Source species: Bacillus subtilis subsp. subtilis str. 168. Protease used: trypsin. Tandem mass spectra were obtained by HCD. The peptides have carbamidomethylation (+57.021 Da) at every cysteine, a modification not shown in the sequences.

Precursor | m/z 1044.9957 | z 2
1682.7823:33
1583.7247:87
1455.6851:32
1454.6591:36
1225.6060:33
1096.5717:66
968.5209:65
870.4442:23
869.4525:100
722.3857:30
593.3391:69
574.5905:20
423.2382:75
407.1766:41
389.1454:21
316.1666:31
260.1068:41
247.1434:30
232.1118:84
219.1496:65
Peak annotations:
ion	m/z
y3 +FTR	423.2382
y5 +GI	593.3391
y6 +E	722.3857
y7 +F	869.4525
y8 +V	968.5209
y9 +Q	1096.5717
y10 +E	1225.6060
y13 +END	1583.7247
y14 +V	1682.7823
b2 +FV	247.1434
b3 +C	407.1766
a2	219.1496
internal VC-CO	232.1118
internal VC	260.1068
internal CVE	389.1454
Peptide: FVCVENDEQVFEGIFTR
P(correct): 99%
Modified residues: only the fixed ones
Theoretical neutral mass: 2087.9622 Da
Intensity explained: 86%
Bonds covered: 10 of 16
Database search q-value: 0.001
Organism: Bacillus subtilis
Neutral mass: 2087.977 Da
Stretches of unproven order: F1-V2, E5-D7, G13-I14, F15-R17